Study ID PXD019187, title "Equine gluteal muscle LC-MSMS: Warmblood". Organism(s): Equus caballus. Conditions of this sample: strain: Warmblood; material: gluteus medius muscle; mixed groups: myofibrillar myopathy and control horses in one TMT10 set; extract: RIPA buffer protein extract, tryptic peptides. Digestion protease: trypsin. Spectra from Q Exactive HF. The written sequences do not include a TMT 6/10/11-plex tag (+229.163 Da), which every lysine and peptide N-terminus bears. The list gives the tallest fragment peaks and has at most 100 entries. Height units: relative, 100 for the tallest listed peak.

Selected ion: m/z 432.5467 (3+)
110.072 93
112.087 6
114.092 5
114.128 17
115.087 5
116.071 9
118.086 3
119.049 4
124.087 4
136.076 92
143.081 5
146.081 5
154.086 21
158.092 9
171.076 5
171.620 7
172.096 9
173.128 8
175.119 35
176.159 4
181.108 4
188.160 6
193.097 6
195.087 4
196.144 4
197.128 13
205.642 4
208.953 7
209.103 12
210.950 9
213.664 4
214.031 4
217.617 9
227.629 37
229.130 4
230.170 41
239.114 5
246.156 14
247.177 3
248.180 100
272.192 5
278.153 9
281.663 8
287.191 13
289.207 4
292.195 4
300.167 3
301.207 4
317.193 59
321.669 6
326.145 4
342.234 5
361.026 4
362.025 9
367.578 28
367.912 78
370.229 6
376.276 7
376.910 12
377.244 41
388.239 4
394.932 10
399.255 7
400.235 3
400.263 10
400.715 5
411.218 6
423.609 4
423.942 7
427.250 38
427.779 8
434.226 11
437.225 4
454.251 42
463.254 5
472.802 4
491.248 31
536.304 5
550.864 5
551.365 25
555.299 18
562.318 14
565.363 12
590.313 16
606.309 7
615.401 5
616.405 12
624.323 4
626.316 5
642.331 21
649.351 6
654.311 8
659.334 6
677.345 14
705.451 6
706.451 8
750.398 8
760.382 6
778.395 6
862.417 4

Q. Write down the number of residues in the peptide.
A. A total of 10 residues.

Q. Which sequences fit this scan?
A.
1. GM(ox)GYSTHAAR (prob. 0.99)

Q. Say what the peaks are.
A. 110.07 = H immonium; 112.09 = R-NH3 immonium; 136.08 = Y immonium; 158.09 = y1-NH3; 175.12 = y1; 227.63 = y4++; 229.13 = y2-NH3; 230.17 = cleaved tag; 246.16 = y2; 278.15 = y5++; 287.19 = b1; 300.17 = y3-NH3; 317.19 = y3; 321.67 = y6++; 326.15 = int STH; 370.23 = b2-CH4SO; 411.22 = p-CH4SO+++; 427.25 = b3-CH4SO; 434.23 = b2; 437.23 = y4-NH3; 454.25 = y4; 463.25 = a3; 491.25 = b3; 555.30 = y5; 590.31 = b4-CH4SO; 624.32 = y6-H2O; 626.32 = a4; 642.33 = y6; 654.31 = b4; 677.35 = b5-CH4SO; 778.40 = b6-CH4SO; 862.42 = y8

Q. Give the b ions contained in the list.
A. b1, b2, b3 and b4.